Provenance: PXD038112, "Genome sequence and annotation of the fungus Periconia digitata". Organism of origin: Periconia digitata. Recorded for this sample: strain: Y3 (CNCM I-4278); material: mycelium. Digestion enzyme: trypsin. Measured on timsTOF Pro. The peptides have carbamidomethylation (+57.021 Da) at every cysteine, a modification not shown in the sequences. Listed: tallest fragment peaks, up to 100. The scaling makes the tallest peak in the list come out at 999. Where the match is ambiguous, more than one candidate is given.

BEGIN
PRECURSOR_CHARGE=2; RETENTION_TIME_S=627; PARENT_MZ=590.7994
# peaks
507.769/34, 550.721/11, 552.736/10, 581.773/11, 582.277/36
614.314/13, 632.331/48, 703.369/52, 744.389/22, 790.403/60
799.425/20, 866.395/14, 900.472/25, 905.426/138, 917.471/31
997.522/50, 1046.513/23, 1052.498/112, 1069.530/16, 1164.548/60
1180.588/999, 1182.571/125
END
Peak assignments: 582.277 (prec-NH3^2), 614.314 (y5-H2O), 632.331 (y5), 703.369 (y6), 790.403 (y7), 905.426 (y8), 1052.498 (y9), 1180.588 (prec)
Plausible peptides:
1. KFDSASIQER [near certain]
Chemical formula: C50H81N15O18 | Monoisotopic mass: 1179.5884 Da | Intensity explained: 76% | Bonds covered: 5 of 9 | Source protein: Arf-GAP domain-containing protein (PDIGIT_LOCUS10477, A0A9W4UJZ0) | Residues: 105-114 | Organism: Periconia digitata | Precursor neutral mass: 1179.584 Da | Order taken from the database: S6-R10